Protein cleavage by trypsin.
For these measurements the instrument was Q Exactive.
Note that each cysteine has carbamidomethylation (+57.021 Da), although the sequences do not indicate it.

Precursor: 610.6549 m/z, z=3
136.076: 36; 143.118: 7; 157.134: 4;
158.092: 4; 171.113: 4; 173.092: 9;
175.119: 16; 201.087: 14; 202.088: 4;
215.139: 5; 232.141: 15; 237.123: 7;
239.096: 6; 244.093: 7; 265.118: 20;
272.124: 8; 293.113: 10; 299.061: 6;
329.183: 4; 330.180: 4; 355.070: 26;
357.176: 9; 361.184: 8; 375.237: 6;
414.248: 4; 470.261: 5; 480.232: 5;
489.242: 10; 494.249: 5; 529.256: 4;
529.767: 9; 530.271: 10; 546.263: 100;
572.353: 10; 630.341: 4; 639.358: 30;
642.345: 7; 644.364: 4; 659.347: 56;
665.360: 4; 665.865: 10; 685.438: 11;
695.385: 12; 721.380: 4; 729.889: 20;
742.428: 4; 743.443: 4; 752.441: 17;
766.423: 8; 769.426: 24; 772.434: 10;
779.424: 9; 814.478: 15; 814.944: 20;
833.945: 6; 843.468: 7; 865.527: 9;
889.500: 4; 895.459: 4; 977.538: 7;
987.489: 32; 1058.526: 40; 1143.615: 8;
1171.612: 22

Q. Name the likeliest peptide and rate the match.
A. YEGVRVPADALLGQEGR
Match confidence: 99%
Also possible: -

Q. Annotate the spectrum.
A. 175.119 -> y1 | 232.141 -> y2 | 361.184 -> y3 | 489.242 -> y4 | 546.263 -> y5 | 659.347 -> y6 | 330.180 -> y6^2 | 772.434 -> y7 | 843.468 -> y8 | 769.426 -> y15^2 | 833.945 -> y16^2 | 293.113 -> b2 | 987.489 -> b9 | 494.249 -> b9^2 | 1058.526 -> b10 | 529.767 -> b10^2 | 1171.612 -> b11 | 158.092 -> y1-NH3 | 265.118 -> a2 | 1143.615 -> a11 | 143.118 -> internal LG-CO | 171.113 -> internal LG | 136.076 -> imm Y | 530.271 -> b10^2 iso1

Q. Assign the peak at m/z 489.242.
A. What appears at m/z 489.242 is y4, namely the last 4 residues (QEGR), charge 1+.